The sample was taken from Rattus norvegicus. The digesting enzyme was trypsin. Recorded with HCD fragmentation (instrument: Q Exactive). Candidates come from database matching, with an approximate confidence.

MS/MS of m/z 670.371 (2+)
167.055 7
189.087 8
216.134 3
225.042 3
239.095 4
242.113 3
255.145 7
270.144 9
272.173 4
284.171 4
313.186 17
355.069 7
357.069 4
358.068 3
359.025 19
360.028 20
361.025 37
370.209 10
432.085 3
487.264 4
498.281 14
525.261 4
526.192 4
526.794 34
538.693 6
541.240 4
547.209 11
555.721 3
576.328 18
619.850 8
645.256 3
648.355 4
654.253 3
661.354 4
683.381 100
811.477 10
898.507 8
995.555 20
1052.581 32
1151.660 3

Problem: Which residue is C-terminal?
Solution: Residue: arginine (R).

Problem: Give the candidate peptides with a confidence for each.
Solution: TSVGPSKPVSQPR
Conf.: 99%

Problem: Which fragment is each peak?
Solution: 683.381 -> y6+, 526.794 -> y10++, 1052.581 -> y10+, 995.555 -> y9+, 576.328 -> y11++, 313.186 -> int(PSK), 498.281 -> y9++, 811.477 -> y7+, 370.209 -> int(GPSK), 270.144 -> b3-H2O+, 898.507 -> y8+, 189.087 -> b2+, 619.850 -> y12++, 255.145 -> y2-NH3+, 487.264 -> y4+, 661.354 -> prec-H2O++, 272.173 -> y2+, 1151.660 -> y11+, 242.113 -> int(GPS), 216.134 -> int(SK)

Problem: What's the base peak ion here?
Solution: For m/z 683.381, the assignment is y6+: the last 6 residues (PVSQPR), charge 1+.